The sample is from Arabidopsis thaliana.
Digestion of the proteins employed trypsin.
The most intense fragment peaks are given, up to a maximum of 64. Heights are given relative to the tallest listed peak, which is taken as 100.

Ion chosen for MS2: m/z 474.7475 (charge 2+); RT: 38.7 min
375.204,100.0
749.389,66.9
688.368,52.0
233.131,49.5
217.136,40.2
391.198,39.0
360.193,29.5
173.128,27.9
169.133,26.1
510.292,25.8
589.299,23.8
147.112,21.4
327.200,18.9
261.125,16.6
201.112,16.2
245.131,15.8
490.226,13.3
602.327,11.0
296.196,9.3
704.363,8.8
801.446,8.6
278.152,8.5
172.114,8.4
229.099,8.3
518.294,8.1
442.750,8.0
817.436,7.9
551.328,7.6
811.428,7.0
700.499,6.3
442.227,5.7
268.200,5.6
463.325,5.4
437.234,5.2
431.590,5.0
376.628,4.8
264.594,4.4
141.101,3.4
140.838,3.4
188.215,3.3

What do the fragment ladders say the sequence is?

The precursor at m/z 474.7475 with charge 2+ has a neutral mass of 947.480 Da.

y series | from C-terminus | start H2O + H+ (19.018):
y1 147.112: +128.094 = K
y2 278.152: +131.040 = M
y3 375.204: +97.052 = P
y4 490.226: +115.022 = D
y5 589.299: +99.073 = V
y6 688.368: +99.069 = V
y7 801.446: +113.078 = L/I
Gap between the last y ion and the whole peptide (MH+): 147.04 = M(+15.99)

b ladder (N-terminus first), start = proton (1.007):
b2 261.125: +260.118 = tentatively L/I + M(+15.99), or P + Y, order unknown
b3 360.193: +99.068 = V

Peptide match M[Oxidation]LVVDPMK; calc. mass 947.482 Da. The masses do not tell L from I, so that choice is not read from the ladders.

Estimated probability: 0.99
Ions assigned: 375.204 y3 | 688.368 y6 | 233.131 a2 | 360.193 b3 | 510.292 b5-CH4SO | 589.299 y5 | 147.112 y1 | 261.125 b2 | 490.226 y4 | 296.196 b3-CH4SO | 801.446 y7 | 278.152 y2 | 229.099 int. PM | 442.750 prec-CH4SO++